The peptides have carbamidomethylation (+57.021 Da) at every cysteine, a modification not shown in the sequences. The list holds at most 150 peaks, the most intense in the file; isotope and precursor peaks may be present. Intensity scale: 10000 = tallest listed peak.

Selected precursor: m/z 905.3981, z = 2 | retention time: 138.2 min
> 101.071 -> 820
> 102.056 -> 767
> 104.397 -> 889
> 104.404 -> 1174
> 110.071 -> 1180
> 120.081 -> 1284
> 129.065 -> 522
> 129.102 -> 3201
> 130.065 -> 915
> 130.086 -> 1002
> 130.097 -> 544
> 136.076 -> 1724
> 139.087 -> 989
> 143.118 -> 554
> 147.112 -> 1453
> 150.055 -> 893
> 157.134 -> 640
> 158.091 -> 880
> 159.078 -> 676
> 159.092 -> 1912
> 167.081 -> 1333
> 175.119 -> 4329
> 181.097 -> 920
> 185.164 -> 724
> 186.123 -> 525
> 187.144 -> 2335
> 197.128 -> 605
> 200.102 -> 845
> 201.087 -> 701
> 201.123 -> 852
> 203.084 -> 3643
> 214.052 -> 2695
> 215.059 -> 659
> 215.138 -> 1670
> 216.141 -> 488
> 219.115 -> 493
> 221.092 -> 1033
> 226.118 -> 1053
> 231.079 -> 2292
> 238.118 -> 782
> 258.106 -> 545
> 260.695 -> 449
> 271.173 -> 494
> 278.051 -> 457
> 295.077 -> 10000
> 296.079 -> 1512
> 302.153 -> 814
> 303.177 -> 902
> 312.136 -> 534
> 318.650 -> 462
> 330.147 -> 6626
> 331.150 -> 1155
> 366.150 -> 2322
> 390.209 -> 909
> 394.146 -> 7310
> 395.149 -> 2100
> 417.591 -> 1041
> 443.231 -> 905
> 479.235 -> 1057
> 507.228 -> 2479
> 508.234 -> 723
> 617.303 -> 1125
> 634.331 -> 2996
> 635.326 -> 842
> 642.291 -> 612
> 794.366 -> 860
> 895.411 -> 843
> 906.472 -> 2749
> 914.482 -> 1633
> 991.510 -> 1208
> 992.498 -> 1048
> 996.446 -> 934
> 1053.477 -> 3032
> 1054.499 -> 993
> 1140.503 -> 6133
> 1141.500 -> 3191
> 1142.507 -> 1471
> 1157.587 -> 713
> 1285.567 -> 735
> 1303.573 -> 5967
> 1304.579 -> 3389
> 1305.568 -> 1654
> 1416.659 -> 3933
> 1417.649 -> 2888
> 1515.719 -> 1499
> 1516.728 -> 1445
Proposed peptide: M(ox)M(ox)VLYSGTTCPFSQR
Reliability: 99%
PTMs: oxidation on M1 and oxidation on M2 | Molecular formula: C76H120N20O25S3 | Calculated mass: 1808.7896 Da | Error: -4.4 ppm | Bond coverage: 12 of 14 | Species: Bordetella bronchiseptica | Precursor neutral mass: 1808.782 Da
Labelled peaks: y1 175.119 | y2 303.177 | y3 390.209 | y5 634.331 | y6 794.366 | y7 895.411 | y8 996.446 | y9 1053.477 | y10 1140.503 | y11 1303.573 | y12 1416.659 | y13 1515.719 | b2 295.077 | b3 394.146 | b4 507.228 | y1-17 158.091 | y5-17 617.303 | y11-18 1285.567 | b2-64 231.079 | b3-64 330.147 | b4-64 443.231 | a3 366.150 | a4 479.235 | internal-GT 159.078 | imm Q 101.071 | imm F 120.081 | imm Y 136.076 | b2 13C 296.079 | b3-64 13C 331.150 | b3 13C 395.149 | b4 13C 508.234 | y10 13C 1141.500 | y10 13C2 1142.507 | y11 13C 1304.579 | y13 13C 1516.728

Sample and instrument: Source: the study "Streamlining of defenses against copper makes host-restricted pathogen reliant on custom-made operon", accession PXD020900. Organism(s): Bordetella bronchiseptica. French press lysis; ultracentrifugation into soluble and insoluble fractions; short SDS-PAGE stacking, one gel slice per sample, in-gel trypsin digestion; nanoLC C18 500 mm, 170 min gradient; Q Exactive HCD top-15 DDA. Sample conditions: material: cells; medium: Stainer-Scholte medium. Digestion: trypsin. MS instrument: Q Exactive.